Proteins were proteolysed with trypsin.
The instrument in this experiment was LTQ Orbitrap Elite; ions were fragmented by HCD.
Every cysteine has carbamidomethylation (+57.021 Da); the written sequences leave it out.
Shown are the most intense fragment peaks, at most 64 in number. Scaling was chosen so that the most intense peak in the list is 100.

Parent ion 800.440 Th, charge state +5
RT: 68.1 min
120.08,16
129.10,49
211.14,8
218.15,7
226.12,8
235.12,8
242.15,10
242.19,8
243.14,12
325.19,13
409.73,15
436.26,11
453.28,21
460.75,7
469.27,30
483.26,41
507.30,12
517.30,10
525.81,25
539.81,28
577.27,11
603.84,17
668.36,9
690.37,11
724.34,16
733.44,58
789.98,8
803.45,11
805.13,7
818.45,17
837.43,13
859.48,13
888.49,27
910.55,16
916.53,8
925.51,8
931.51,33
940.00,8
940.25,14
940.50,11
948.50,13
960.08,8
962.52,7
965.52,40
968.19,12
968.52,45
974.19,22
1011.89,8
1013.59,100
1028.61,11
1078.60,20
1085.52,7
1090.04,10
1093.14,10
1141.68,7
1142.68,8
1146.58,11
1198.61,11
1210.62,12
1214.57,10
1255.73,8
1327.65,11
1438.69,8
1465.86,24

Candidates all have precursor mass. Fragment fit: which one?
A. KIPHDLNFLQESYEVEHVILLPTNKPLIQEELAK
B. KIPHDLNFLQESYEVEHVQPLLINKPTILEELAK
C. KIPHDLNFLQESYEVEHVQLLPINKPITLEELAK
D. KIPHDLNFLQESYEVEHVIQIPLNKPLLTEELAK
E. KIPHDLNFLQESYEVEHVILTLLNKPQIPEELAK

Option D. Series b and y, matched ions: 23 for A, 27 for B, 32 for C, 34 for D and 23 for E.

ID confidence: 0.99
Labelled peaks:
* 120.08 = immonium F
* 129.10 = y(1)-H2O
* 211.14 = internal IP
* 218.15 = y(2)
* 235.12 = internal PH
* 242.15 = internal LQ
* 242.19 = b(2)
* 243.14 = internal NK
* 325.19 = internal PLN
* 409.73 = b(7)++
* 453.28 = internal PLNK
* 483.26 = b(8)++
* 507.30 = y(9)++
* 539.81 = b(9)++
* 577.27 = internal PHDLN
* 603.84 = b(10)++
* 668.36 = b(11)++
* 690.37 = y(6)
* 724.34 = internal PHDLNF
* 733.44 = y(13)++
* 789.98 = y(14)++
* 803.45 = y(7)
* 805.13 = y(21)+++
* 818.45 = b(7)
* 859.48 = y(22)+++
* 888.49 = y(23)+++
* 910.55 = y(16)++
* 916.53 = y(8)
* 931.51 = y(24)+++
* 948.50 = b(8)-NH3
* 960.08 = y(17)++
* 965.52 = b(8)
* 974.19 = y(25)+++
* 1011.89 = y(26)+++
* 1013.59 = y(9)
* 1028.61 = y(18)++
* 1078.60 = b(9)
* 1090.04 = b(18)++
* 1093.14 = y(19)++
* 1141.68 = y(10)
* 1142.68 = y(20)++
* 1146.58 = b(19)++
* 1210.62 = b(20)++
* 1255.73 = y(11)
* 1465.86 = y(13)